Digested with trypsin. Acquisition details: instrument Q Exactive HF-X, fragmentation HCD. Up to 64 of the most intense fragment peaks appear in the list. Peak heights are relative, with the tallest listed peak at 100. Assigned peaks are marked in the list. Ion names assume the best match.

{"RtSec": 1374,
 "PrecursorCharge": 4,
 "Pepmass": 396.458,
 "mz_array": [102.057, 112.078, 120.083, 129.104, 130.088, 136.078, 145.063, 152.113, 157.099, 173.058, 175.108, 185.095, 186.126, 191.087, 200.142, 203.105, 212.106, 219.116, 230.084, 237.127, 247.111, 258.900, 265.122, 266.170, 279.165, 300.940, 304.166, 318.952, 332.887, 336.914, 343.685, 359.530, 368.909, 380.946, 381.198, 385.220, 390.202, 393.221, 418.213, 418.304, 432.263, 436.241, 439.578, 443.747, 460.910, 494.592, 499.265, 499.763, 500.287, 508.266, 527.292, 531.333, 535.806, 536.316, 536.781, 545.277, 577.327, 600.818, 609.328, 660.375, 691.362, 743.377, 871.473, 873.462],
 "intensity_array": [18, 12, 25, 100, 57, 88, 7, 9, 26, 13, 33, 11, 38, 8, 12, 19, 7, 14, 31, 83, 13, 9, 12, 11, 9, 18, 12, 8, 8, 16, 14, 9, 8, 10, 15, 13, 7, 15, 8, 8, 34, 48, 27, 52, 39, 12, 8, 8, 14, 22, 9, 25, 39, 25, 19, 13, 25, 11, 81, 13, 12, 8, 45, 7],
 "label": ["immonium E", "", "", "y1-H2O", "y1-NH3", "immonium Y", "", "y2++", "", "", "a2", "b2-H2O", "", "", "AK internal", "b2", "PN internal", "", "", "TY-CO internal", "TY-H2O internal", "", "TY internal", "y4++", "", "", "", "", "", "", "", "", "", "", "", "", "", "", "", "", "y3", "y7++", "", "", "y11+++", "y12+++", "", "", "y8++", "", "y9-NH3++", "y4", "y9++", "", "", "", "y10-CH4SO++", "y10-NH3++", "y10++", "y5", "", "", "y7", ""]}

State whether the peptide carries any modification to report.
Modified: yes (oxidation on M4).

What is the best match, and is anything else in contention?
1) TTYM(ox)AKPNEVERK (confidence 0.99)

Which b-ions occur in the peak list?
b2.

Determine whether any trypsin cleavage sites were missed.
1, on the C-terminal side of R12.